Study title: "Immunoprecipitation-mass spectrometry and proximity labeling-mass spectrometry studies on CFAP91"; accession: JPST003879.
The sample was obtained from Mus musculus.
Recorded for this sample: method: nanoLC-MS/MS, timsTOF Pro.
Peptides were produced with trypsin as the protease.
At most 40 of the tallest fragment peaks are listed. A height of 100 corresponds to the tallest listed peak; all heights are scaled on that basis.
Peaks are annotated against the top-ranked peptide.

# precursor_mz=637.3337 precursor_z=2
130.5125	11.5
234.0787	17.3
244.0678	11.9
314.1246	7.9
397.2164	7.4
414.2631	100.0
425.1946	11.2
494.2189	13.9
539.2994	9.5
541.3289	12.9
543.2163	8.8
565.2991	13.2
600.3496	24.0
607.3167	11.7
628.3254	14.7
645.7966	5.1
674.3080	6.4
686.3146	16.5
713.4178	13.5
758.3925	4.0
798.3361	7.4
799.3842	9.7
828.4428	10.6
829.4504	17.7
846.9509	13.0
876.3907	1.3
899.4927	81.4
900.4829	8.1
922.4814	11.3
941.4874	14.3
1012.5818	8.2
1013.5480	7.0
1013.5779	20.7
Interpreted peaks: [(414.2631, "y(4)"), (600.3496, "y(5) +W"), (713.4178, "y(6) +I"), (828.4428, "y(7) +D"), (899.4927, "y(8) +A"), (1012.5818, "y(9) +L"), (674.3080, "b(6)"), (543.2163, "b(5)-H2O"), (628.3254, "p-H2O 2+")]
Best hit: C[Carbamidomethyl]TLADIWPLGK
P(correct): 90%
Mods: carbamidomethylation on C1
Chemical formula: C58H92N14O16S
Calculated monoisotopic mass: 1272.6536 Da
Mass error: -0.6 ppm
Bond coverage: 6 of 10
Protein match: Tudor domain-containing protein 6 (Tdrd6, P61407)
Residues the ladder does not order: C1-T2, P8-K11